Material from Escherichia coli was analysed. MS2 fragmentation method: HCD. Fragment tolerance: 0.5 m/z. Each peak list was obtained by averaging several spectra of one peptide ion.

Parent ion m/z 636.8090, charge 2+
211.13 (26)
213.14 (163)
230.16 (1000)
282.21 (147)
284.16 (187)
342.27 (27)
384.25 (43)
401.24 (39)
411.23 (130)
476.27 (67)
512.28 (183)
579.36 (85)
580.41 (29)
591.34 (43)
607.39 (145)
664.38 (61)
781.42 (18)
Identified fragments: 211.13 = b2, 213.14 = y2-NH3, 230.16 = y2, 282.21 = b3, 411.23 = b4, 512.28 = b5, 591.34 = y5, 607.39 = b6-H2O, 664.38 = b7-H2O
Best hit: Q[Gln->pyro-Glu]VAETIGYPTPN
Probability correct: 0.99
PTMs: cyclisation to pyroglutamate on Q1; Backbone bonds with an ion: 6 of 11; Residues whose order the peaks leave open: Q1-V2, I6-G7, Y8-T10, P11-N12